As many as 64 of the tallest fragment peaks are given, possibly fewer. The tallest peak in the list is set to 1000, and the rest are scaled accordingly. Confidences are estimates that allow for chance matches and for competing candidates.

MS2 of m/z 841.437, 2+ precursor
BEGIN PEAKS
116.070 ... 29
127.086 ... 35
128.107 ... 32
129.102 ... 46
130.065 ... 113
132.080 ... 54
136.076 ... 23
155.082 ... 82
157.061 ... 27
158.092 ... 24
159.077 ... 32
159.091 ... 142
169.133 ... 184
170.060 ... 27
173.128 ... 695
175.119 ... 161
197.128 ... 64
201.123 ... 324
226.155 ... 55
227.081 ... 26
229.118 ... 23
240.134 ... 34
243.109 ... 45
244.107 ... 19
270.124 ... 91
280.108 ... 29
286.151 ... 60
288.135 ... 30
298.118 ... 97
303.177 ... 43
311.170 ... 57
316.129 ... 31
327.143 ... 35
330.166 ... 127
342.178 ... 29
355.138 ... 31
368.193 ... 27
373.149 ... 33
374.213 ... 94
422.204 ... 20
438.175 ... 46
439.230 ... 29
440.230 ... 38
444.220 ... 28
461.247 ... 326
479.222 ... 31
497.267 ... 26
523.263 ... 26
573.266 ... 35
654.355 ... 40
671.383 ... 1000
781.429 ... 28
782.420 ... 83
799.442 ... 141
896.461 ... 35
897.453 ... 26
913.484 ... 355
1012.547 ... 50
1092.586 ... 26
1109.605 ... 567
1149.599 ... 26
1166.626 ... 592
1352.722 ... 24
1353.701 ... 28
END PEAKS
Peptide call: TVEWGPVNQPISAQR, 0.99
Chemical formula: C74H116N22O23; Explained intensity: 87%; Bonds covered: 12 of 14; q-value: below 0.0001; From protein: Phosphoenolpyruvate carboxykinase (ATP) (pckA, A0A0B6AZY1); Measured neutral mass: 1680.859 Da; Order taken from the database: T1-V2, P10-I11
Explained peaks: 127.086 internal GP-28; 155.082 internal GP; 158.092 y(1)-17; 159.077 internal SA; 159.091 imm. W; 169.133 internal PV-28; 173.128 a(2); 175.119 y(1); 197.128 internal PV; 201.123 b(2); 229.118 internal VE; 243.109 internal NQ; 244.107 internal WG; 286.151 y(2)-17; 288.135 internal EW-28; 298.118 internal EW-18; 303.177 y(2); 311.170 internal PVN; 316.129 internal EW; 330.166 b(3); 342.178 internal VNQ; 355.138 internal EWG-18; 368.193 internal GPVN; 373.149 internal EWG; 374.213 y(3); 439.230 internal PVNQ; 440.230 internal WGPV; 444.220 y(4)-17; 461.247 y(4); 573.266 b(5); 654.355 y(6)-17; 671.383 y(6); 781.429 y(7)-18; 782.420 y(7)-17; 799.442 y(7); 896.461 y(8)-17; 913.484 y(8); 1012.547 y(9); 1092.586 y(10)-17; 1109.605 y(10); 1149.599 y(11)-17; 1166.626 y(11)

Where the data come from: Organism(s): Priestia megaterium NBRC 15308 = ATCC 14581. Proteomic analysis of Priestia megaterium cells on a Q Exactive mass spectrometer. Sample conditions: strain: NBRC 15308 (ATCC 14581). The proteins underwent trypsin digestion. Tandem mass spectra were obtained on Q Exactive.